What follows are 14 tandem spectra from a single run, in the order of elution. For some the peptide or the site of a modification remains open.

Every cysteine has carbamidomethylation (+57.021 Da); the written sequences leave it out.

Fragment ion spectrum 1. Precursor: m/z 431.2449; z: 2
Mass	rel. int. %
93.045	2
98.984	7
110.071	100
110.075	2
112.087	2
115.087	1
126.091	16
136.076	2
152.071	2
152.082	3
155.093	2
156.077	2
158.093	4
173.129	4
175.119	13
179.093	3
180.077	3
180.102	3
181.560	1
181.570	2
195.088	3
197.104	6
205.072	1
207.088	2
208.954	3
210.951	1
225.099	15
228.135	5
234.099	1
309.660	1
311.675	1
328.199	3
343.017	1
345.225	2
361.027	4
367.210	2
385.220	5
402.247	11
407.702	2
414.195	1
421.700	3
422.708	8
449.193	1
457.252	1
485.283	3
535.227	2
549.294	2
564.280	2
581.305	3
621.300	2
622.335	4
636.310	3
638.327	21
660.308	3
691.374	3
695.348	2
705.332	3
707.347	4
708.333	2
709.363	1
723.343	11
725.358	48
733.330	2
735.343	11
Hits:
1. K[Acetyl]GTK[Acetyl]TSR 30%
2. something else 70%
Explained peaks: immonium R-NH3 = 112.09, immonium K(ac)-NH3 = 126.09, y1-NH3 = 158.09, y1 = 175.12, b2 = 228.14, y6 = 691.37

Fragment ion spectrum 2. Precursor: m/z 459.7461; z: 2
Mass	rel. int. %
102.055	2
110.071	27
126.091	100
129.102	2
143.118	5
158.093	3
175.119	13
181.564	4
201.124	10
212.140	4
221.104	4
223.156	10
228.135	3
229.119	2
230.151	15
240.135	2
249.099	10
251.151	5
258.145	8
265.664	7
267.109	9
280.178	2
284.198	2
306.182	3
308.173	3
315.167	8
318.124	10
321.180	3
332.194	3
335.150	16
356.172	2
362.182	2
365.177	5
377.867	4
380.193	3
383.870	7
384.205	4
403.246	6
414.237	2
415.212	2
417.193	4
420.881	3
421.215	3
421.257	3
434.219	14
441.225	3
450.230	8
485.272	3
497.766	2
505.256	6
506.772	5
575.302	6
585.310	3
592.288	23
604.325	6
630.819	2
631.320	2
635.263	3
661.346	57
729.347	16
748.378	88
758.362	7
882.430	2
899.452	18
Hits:
1. K[Acetyl]SGK[Acetyl]VCR 90%
Explained peaks: immonium K(ac)-NH3 = 126.09, a1 = 143.12, y1-NH3 = 158.09, y1 = 175.12, internal GK[Acetyl] = 228.14, a2 = 230.15, b2-H2O = 240.14, b2 = 258.15, b3 = 315.17, y2-NH3 = 318.12, y2 = 335.15, internal SGK[Acetyl]V = 414.24, y3-NH3 = 417.19, y3 = 434.22, b4 = 485.27, y4 = 604.33, y5 = 661.35, y6 = 748.38

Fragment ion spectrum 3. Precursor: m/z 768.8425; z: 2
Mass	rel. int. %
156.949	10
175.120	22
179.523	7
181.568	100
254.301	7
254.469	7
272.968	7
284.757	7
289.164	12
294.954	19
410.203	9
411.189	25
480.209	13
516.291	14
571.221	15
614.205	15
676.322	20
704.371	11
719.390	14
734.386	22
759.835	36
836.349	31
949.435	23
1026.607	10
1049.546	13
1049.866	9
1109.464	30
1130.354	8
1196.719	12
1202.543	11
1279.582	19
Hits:
1. QEK[Acetyl]CLCCGK[Acetyl]NR 90%
Explained peaks: y1 = 175.12, y2 = 289.16, b3-H2O = 410.20, b3-NH3 = 411.19, y4 = 516.29, b4-NH3 = 571.22, y5 = 676.32, prec-H2O++ = 759.84, y6 = 836.35, y7 = 949.44, y8 = 1109.46, y9 = 1279.58

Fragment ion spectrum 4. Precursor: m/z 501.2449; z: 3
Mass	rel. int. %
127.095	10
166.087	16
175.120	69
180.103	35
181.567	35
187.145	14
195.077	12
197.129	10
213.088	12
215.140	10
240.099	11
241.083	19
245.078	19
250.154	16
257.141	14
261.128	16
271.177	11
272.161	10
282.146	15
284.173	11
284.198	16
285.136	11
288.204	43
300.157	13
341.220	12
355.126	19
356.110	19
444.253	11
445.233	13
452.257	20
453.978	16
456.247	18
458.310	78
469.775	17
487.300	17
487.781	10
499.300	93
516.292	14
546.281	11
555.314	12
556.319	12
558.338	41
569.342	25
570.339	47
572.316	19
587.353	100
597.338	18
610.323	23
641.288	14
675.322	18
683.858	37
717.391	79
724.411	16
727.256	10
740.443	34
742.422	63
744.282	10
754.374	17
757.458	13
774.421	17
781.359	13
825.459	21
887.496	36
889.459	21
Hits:
1. QEDEENK[Acetyl]EK[Acetyl]LR 90%
Explained peaks: y1 = 175.12, b2-H2O = 240.10, b2-NH3 = 241.08, y2-NH3 = 271.18, y2 = 288.20, b3-H2O = 355.13, b3-NH3 = 356.11, y3 = 458.31, y4-H2O = 569.34, y4 = 587.35, b6-H2O = 727.26, y5 = 757.46

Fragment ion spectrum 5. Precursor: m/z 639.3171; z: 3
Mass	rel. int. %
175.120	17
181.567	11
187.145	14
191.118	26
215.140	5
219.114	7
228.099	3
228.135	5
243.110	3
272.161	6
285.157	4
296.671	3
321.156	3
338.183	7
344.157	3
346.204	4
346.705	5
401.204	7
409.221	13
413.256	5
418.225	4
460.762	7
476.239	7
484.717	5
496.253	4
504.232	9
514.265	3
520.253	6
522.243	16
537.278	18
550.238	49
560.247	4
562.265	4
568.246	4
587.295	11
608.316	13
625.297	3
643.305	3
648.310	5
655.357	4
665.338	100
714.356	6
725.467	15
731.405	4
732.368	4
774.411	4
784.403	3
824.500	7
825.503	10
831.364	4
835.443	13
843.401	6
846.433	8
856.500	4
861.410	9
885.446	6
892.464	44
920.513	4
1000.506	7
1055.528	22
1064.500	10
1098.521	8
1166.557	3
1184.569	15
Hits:
1. AFGGQTK[Acetyl]EYGK[Acetyl]GAQAYR 90%
Explained peaks: y1 = 175.12, a2 = 191.12, b2 = 219.11, internal GK[Acetyl] = 228.14, internal GGQ = 243.11, internal TK[Acetyl] = 272.16, internal GK[Acetyl]G = 285.16, y2-NH3 = 321.16, y2 = 338.18, internal GGQT = 344.16, internal TK[Acetyl]E = 401.20, y3 = 409.22, y7++ = 418.23, b9-NH3++ = 504.23, y4-NH3 = 520.25, y4 = 537.28, b6 = 562.27, y5 = 608.32, y6-NH3 = 648.31, y6 = 665.34, b7-H2O = 714.36, b7 = 732.37, y7 = 835.44, b8-H2O = 843.40, b8 = 861.41, y8 = 892.46, y9 = 1055.53, y10-H2O = 1166.56, y10 = 1184.57

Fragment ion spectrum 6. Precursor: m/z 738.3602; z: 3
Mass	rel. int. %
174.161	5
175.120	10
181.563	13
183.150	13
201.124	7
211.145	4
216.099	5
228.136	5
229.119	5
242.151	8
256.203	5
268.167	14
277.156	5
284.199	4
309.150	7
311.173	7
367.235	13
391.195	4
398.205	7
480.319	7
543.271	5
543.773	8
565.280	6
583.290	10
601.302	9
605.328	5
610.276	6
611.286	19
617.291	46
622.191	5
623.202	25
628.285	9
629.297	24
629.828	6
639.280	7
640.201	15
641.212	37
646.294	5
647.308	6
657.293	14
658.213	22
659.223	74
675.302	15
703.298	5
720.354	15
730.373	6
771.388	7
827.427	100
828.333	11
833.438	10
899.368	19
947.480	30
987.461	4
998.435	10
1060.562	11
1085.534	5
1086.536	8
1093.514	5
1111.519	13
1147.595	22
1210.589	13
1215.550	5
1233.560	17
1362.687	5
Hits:
1. K[Acetyl]LSEDGVTDGDGK[Acetyl]PIPESER 40%
2. something else 60%
Explained peaks: y1 = 175.12, a2 = 256.20, b2 = 284.20, y5++ = 309.15, y3 = 391.20, y5 = 617.29, y6 = 730.37, b7 = 771.39, y7 = 827.43, b9 = 987.46

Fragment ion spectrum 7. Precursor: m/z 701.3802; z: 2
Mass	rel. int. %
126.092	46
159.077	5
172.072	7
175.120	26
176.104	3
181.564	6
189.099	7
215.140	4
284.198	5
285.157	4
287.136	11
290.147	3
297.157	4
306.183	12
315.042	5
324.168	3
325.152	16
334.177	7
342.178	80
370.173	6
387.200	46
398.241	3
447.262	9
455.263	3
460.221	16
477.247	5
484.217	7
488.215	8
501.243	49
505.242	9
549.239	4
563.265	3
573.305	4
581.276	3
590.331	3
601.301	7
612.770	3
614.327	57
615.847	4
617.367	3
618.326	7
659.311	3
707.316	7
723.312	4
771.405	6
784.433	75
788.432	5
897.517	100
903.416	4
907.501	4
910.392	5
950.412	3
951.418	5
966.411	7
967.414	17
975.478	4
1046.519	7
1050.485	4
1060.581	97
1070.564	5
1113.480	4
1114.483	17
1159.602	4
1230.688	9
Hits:
1. GNK[Acetyl]YLK[Acetyl]LNPDR 90%
Explained peaks: immonium K(ac)-NH3 = 126.09, b2 = 172.07, y1 = 175.12, internal LK[Acetyl] = 284.20, internal NK[Acetyl] = 285.16, y2 = 290.15, internal K[Acetyl]Y-CO = 306.18, b3-H2O = 324.17, b3-NH3 = 325.15, internal K[Acetyl]Y = 334.18, b3 = 342.18, y3-NH3 = 370.17, y3 = 387.20, internal K[Acetyl]LN = 398.24, internal K[Acetyl]YL = 447.26, a4 = 477.25, y4-NH3 = 484.22, b4-NH3 = 488.22, y4 = 501.24, b4 = 505.24, a5 = 590.33, b5-NH3 = 601.30, y5 = 614.33, y9++ = 615.85, internal K[Acetyl]YLK[Acetyl] = 617.37, b5 = 618.33, b6-NH3 = 771.41, y6 = 784.43, b6 = 788.43, y7 = 897.52, y8 = 1060.58, y9 = 1230.69

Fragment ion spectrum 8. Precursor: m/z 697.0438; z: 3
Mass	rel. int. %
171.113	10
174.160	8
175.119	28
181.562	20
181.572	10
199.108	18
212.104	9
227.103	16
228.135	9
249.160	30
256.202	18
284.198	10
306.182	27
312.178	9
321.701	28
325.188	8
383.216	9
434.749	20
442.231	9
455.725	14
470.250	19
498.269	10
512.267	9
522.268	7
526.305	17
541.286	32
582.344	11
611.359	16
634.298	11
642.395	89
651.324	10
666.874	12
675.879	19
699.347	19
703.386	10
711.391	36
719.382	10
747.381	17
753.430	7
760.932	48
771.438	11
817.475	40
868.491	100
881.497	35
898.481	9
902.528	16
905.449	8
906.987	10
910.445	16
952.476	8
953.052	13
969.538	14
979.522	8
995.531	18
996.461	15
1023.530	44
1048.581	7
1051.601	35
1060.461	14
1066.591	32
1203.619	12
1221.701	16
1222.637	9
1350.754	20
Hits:
1. YLK[Acetyl]DHPNLPTPEPK[Acetyl]ISR 90%
Explained peaks: internal PT-CO = 171.11, y1 = 175.12, internal PT = 199.11, internal PN = 212.10, internal PE = 227.10, internal NL = 228.14, a2 = 249.16, internal LK[Acetyl]-CO = 256.20, internal LK[Acetyl] = 284.20, y5++ = 321.70, internal PNL = 325.19, y7++ = 434.75, b7++ = 455.73, b8++ = 512.27, y5 = 642.40, b5 = 699.35, y6-H2O = 753.43, y6 = 771.44, y7 = 868.49, y15++ = 906.99, b7 = 910.45, y8 = 969.54, a8 = 995.53, b8 = 1023.53, y9-H2O = 1048.58, y9 = 1066.59, b10-H2O = 1203.62

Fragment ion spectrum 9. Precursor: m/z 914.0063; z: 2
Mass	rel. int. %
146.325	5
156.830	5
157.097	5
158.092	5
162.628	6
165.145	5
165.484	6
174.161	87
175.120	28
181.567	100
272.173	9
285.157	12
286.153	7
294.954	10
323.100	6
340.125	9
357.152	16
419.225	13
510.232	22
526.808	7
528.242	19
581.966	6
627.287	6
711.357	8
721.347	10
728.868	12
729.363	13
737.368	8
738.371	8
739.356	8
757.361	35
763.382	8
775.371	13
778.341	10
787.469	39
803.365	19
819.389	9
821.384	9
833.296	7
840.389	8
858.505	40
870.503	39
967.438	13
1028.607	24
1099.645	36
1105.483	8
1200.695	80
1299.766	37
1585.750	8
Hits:
1. ENNK[Acetyl]VTAK[Acetyl]APTSITLR 40%
2. something else 60%
Explained peaks: y1-NH3 = 158.09, y1 = 175.12, b3-H2O = 340.13, b4-H2O = 510.23, b4 = 528.24, y7 = 787.47, y8 = 858.51, y9 = 1028.61, y10 = 1099.65, y11 = 1200.70, y12 = 1299.77

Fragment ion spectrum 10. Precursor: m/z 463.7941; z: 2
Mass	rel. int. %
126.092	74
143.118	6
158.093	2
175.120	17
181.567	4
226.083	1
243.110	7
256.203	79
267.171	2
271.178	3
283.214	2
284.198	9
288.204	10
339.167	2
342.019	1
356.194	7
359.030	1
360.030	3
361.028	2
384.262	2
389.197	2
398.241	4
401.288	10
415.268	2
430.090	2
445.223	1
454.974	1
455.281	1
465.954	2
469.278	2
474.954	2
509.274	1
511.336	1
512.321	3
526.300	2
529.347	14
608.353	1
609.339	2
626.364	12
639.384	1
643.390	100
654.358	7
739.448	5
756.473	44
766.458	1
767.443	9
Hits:
1. K[Acetyl]LNQLLR 98%
Explained peaks: immonium K(ac)-NH3 = 126.09, a1 = 143.12, y1-NH3 = 158.09, y1 = 175.12, internal NQ = 243.11, a2 = 256.20, b2-NH3 = 267.17, y2-NH3 = 271.18, b2 = 284.20, y2 = 288.20, internal LNQ = 356.19, y3-NH3 = 384.26, b3 = 398.24, y3 = 401.29, prec-NH3++ = 455.28, internal LNQL = 469.28, b4-NH3 = 509.27, y4-H2O = 511.34, y4-NH3 = 512.32, b4 = 526.30, y4 = 529.35, y5-NH3 = 626.36, b5 = 639.38, y5 = 643.39, y6-NH3 = 739.45, y6 = 756.47

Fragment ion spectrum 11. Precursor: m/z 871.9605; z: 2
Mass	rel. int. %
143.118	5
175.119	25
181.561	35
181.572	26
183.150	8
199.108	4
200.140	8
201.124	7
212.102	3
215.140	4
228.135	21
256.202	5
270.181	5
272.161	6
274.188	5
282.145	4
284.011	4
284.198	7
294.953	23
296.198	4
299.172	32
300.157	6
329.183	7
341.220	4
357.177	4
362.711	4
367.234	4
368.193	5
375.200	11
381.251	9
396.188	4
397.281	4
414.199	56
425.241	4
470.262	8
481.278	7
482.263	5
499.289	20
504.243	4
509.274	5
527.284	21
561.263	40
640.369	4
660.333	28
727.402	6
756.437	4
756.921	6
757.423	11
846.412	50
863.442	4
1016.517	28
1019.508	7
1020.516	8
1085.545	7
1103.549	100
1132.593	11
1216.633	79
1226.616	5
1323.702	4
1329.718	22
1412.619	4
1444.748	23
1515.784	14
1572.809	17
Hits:
1. K[Acetyl]GADILSK[Acetyl]WVGEAER 90%
Explained peaks: a1 = 143.12, y1 = 175.12, a2 = 200.14, internal LS = 201.12, b2 = 228.14, b3-NH3 = 282.15, b3 = 299.17, internal ADI = 300.16, internal GADI = 357.18, y3 = 375.20, b4-H2O = 396.19, b4 = 414.20, a5 = 499.29, y4 = 504.24, b5-H2O = 509.27, b5 = 527.28, y5 = 561.26, b6 = 640.37, y6 = 660.33, b7 = 727.40, y7 = 846.41, prec-NH3++ = 863.44, y8 = 1016.52, y9-H2O = 1085.55, y9 = 1103.55, y10 = 1216.63, y11 = 1329.72, y12 = 1444.75, y13 = 1515.78, y14 = 1572.81

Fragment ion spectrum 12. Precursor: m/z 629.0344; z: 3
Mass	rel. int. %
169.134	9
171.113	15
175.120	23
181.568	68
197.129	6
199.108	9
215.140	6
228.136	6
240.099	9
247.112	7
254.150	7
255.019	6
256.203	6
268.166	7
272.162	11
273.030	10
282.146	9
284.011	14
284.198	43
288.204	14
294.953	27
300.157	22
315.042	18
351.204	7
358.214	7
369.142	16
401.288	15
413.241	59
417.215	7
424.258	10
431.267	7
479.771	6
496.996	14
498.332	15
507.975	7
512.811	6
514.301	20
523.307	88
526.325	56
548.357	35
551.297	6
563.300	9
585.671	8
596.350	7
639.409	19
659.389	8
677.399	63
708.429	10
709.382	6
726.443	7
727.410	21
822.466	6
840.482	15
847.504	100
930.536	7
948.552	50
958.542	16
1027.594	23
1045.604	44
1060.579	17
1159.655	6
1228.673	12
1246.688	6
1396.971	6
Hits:
1. IK[Acetyl]ELLSNPTK[Acetyl]EFLLR 90%
Explained peaks: internal PT-CO = 171.11, y1 = 175.12, internal PT = 199.11, internal TK[Acetyl]-H2O = 254.15, a2 = 256.20, internal TK[Acetyl] = 272.16, internal K[Acetyl]E-H2O = 282.15, b2 = 284.20, y2 = 288.20, internal K[Acetyl]E = 300.16, y3 = 401.29, b3 = 413.24, y6++ = 424.26, a4 = 498.33, y8-H2O++ = 514.30, y8++ = 523.31, b4 = 526.33, y4 = 548.36, b5 = 639.41, y5-H2O = 659.39, y5 = 677.40, b6-H2O = 708.43, b6 = 726.44, b7 = 840.48, y6 = 847.50, y7-H2O = 930.54, y7 = 948.55, y8-H2O = 1027.59, y8 = 1045.60, y9 = 1159.66, y10-H2O = 1228.67, y10 = 1246.69

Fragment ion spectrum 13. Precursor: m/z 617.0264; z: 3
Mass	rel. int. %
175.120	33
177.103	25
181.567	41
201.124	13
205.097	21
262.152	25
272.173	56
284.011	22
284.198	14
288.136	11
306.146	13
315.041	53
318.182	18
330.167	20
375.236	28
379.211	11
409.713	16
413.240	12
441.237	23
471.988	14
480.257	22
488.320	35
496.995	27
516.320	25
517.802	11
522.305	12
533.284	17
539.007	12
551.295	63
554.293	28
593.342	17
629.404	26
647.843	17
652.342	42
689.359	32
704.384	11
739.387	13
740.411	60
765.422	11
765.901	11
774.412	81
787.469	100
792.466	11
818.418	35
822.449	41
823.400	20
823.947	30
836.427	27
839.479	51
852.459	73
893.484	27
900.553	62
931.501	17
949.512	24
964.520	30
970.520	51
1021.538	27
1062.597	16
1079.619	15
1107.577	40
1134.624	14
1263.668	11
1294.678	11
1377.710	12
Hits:
1. AHK[Acetyl]ATPTSILK[Acetyl]ELISR 90%
Explained peaks: y1 = 175.12, y2 = 262.15, y3 = 375.24, b3 = 379.21, b8-H2O++ = 409.71, internal LK[Acetyl]E = 413.24, internal HK[Acetyl]AT = 480.26, y4 = 488.32, b5-H2O = 533.28, b5 = 551.30, y15+++ = 593.34, y6 = 787.47, b8-H2O = 818.42, b8 = 836.43, y7 = 900.55, b9-H2O = 931.50, b9 = 949.51, b10 = 1062.60

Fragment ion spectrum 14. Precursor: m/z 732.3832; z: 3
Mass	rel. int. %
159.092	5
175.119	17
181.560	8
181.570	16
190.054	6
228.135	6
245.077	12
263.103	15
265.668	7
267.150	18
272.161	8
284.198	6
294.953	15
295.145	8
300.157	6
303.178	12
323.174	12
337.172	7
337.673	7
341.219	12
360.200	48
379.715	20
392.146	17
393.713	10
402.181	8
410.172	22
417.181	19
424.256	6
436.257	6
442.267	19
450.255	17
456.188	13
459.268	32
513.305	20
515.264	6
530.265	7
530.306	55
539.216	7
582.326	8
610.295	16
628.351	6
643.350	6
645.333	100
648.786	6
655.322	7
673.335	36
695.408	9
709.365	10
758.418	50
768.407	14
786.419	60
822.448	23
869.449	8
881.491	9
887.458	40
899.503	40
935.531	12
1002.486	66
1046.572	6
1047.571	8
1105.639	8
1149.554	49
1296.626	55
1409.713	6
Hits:
1. TK[Acetyl]K[Acetyl]ACIIFFDEIDAVGGAR 80%
2. [Acetyl]-TKK[Acetyl]ACIIFFDEIDAVGGAR 5%
3. something else 15%
Same sequence; the site is what is uncertain.
Explained peaks (first sequence): y1 = 175.12, internal AVG = 228.14, internal DE = 245.08, internal FD = 263.10, internal FF-CO = 267.15, b2 = 272.16, internal FF = 295.15, internal IDA = 300.16, y3 = 303.18, y7++ = 323.17, b5++ = 337.17, internal K[Acetyl]K[Acetyl] = 341.22, y4 = 360.20, y8++ = 379.72, internal FDE = 392.15, b6++ = 393.71, internal K[Acetyl]AC = 402.18, internal FFD = 410.17, b3-H2O = 424.26, b3 = 442.27, b7++ = 450.26, y5 = 459.27, b4 = 513.31, internal K[Acetyl]ACI = 515.26, y6 = 530.31, internal FFDE = 539.22, y7 = 645.33, b5-H2O = 655.32, b5 = 673.34, y8 = 758.42, b6-H2O = 768.41, b6 = 786.42, y9-H2O = 869.45, b7-H2O = 881.49, y9 = 887.46, b7 = 899.50, y10 = 1002.49, b8 = 1046.57, b8 isotope = 1047.57, y11 = 1149.55, y12 = 1296.63, y13 = 1409.71

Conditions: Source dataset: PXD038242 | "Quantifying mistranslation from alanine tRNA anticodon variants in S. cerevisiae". The analysed material came from Saccharomyces cerevisiae. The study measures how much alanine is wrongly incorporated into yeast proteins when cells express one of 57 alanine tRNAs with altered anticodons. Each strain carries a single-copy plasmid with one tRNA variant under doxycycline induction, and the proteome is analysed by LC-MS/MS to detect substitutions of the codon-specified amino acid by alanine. Experimental condition: material: cells; medium: medium lacking leucine and uracil. Protease: trypsin. MS instrument: Orbitrap Eclipse | fragmentation: HCD.